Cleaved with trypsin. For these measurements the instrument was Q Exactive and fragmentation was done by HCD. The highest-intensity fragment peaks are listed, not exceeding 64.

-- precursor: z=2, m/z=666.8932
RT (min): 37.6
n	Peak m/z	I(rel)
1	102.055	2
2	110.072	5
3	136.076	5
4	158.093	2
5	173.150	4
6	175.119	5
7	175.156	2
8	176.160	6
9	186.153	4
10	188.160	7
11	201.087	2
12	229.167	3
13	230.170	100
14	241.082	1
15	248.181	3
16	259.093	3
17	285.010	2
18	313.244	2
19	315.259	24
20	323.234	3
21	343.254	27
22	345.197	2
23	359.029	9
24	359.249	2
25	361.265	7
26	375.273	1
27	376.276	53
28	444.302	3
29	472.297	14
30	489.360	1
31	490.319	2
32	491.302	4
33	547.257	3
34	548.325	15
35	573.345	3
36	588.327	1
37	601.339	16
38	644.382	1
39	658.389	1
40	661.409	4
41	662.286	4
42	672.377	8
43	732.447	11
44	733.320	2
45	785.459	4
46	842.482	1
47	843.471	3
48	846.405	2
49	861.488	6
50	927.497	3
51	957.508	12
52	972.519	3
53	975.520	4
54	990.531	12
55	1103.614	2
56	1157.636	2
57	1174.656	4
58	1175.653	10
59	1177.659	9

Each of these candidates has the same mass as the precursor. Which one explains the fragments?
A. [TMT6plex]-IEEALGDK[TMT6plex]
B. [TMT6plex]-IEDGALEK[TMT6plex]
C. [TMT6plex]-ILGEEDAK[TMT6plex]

A fits best.

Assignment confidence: near certain
Assignments: 102.055 = immonium E, 201.087 = int EA, 230.170 = intact tag, 241.082 = int EE-H2O, 259.093 = int EE, 315.259 = a1, 343.254 = b1, 359.249 = y1-NH3, 376.276 = y1, 444.302 = a2, 472.297 = b2, 491.302 = y2, 548.325 = y3, 573.345 = a3, 601.339 = b3, 644.382 = y4-NH3, 661.409 = y4, 672.377 = b4, 732.447 = y5, 785.459 = b5, 842.482 = b6, 843.471 = y6-H2O, 861.488 = y6, 957.508 = b7, 972.519 = y7-H2O, 990.531 = y7
Likely also present: [TMT6plex]-DSDDALLK[TMT6plex] (2+), giving 489.360 = y2, 547.257 = b3, 662.286 = b4, 733.320 = b5, 846.405 = b6